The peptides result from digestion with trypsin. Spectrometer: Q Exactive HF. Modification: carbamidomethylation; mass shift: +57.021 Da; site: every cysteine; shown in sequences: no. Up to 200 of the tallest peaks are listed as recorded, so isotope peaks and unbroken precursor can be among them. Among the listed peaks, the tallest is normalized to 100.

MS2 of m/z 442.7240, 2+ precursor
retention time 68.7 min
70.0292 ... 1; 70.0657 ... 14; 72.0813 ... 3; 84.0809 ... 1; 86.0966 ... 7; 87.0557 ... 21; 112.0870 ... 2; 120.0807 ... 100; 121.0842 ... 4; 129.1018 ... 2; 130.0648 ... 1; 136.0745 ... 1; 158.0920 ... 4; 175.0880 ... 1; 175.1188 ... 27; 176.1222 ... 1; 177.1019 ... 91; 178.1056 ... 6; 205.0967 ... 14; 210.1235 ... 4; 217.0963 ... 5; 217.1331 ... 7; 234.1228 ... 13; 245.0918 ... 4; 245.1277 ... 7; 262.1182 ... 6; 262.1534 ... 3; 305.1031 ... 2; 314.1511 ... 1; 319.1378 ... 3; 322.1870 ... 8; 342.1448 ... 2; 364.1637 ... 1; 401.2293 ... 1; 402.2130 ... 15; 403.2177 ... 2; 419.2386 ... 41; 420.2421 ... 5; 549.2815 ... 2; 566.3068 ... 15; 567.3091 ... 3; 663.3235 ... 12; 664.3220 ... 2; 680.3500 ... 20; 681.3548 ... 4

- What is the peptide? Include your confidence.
  GFNFPFR, confident

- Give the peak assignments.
  175.1188: y1 +R
322.1870: y2 +F
419.2386: y3 +P
566.3068: y4 +F
680.3500: y5 +N
205.0967: b2 +GF
319.1378: b3 +N
158.0920: y1-NH3
401.2293: y3-H2O
402.2130: y3-NH3
549.2815: y4-NH3
663.3235: y5-NH3
177.1019: a2
217.1331: FP-CO internal
234.1228: FN-CO internal
245.1277: FP internal
262.1182: FN internal
70.0657: Imm-P
87.0557: Imm-N
112.0870: Imm-R-NH3
120.0807: Imm-F
121.0842: Imm-F 13C
176.1222: y1 13C
178.1056: a2 13C
403.2177: y3-NH3 13C
420.2421: y3 13C
567.3091: y4 13C
664.3220: y5-NH3 13C
681.3548: y5 13C

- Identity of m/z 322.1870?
  The identity of the m/z 322.1870 peak is y2: the last 2 residues (FR), charge 1+.

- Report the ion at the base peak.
  At m/z 120.0807 the ion is Imm-F, which denotes the immonium ion of phenylalanine.

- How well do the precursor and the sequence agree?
  Against the calculated m/z of 442.7243, the error is -0.7 ppm.